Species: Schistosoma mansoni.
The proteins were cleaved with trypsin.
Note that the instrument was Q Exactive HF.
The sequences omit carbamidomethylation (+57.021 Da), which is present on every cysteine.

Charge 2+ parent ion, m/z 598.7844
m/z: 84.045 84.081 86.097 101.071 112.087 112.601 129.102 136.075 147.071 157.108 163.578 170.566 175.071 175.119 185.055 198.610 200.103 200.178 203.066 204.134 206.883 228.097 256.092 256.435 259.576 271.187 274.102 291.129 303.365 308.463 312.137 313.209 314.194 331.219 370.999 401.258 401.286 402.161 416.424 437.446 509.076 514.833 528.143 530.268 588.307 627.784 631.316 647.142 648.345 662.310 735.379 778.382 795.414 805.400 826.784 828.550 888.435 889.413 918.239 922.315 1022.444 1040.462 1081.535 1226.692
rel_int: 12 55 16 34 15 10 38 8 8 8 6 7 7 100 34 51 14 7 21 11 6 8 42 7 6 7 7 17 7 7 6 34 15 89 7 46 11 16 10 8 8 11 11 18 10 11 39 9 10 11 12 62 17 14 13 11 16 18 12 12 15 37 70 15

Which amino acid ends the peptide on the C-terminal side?
That is arginine (R).

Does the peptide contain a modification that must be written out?
Negative.

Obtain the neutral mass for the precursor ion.
Evaluating 2 × (m/z − 1.00728) gives 1195.554 Da.

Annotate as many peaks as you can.
y1 175.119
y2 331.219
y5 648.345
y6 795.414
y9 1081.535
b2 203.066
b3 274.102
b4 402.161
b9 1022.444
y1-H2O 157.108
y2-H2O 313.209
y2-NH3 314.194
y4-NH3 530.268
y5-NH3 631.316
y6-NH3 778.382
b2-H2O 185.055
b3-H2O 256.092
a2 175.071
AQ internal 200.103
imm(Q-NH3) 84.045
imm(Q) 101.071
imm(R-NH3) 112.087

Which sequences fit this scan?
{"DSAQFTTDRR": 0.99}

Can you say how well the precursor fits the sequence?
Theoretical m/z 598.7864; mass error -3.3 ppm.